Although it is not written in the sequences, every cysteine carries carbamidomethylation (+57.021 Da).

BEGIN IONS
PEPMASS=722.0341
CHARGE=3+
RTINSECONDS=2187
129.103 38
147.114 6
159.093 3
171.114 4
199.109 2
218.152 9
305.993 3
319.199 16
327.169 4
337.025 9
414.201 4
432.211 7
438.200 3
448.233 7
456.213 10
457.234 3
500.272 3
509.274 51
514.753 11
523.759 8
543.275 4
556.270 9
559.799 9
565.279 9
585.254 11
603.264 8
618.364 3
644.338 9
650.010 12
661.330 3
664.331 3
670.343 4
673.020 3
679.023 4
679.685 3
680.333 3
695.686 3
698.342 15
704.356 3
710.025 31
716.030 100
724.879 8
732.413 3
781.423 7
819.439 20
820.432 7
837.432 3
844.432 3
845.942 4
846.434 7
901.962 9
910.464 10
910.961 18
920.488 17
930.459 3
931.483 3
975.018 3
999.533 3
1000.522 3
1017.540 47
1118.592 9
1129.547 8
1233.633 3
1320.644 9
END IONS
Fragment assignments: 147.114 (y1); 218.152 (y2); 319.199 (y3); 618.364 (y5); 732.413 (y6); 819.439 (y7); 920.488 (y8); 1017.540 (y9); 509.274 (y9^2); 1118.592 (y10); 559.799 (y10^2); 1233.633 (y11); 1320.644 (y12); 724.879 (y13^2); 781.423 (y14^2); 845.942 (y15^2); 910.464 (y16^2); 650.010 (y17^3); 679.023 (y18^3); 603.264 (b5); 931.483 (b8); 523.759 (b9^2); 129.103 (y1-H2O); 999.533 (y9-H2O); 1000.522 (y9-NH3); 500.272 (y9-H2O^2); 837.432 (y15-NH3^2); 901.962 (y16-NH3^2); 327.169 (b3-H2O); 456.213 (b4-H2O); 585.254 (b5-H2O); 698.342 (b6-H2O); 457.234 (b8-H2O^2); 514.753 (b9-H2O^2); 1129.547 (b10-H2O); 565.279 (b10-H2O^2); 664.331 (b12-H2O^2); 716.030 (precursor-H2O^3); 171.114 (internal TP-CO); 199.109 (internal TP); 432.211 (internal KSDT); 159.093 (immonium W); 910.961 (y16^2 13C)
Peptide: ESKEEIKSDTPTSNWLTAK
Match confidence: 99%
Next best: n/a
Modifications: none | Molecular formula: C93H150N24O35 | Calculated mass: 2163.0695 Da | Mass error: +5.0 ppm | Precursor neutral mass: 2163.080 Da | Order not fixed by the main ion series: W15-L16

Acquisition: The sample derives from Homo sapiens. For digestion, trypsin was used. Fragmentation: HCD.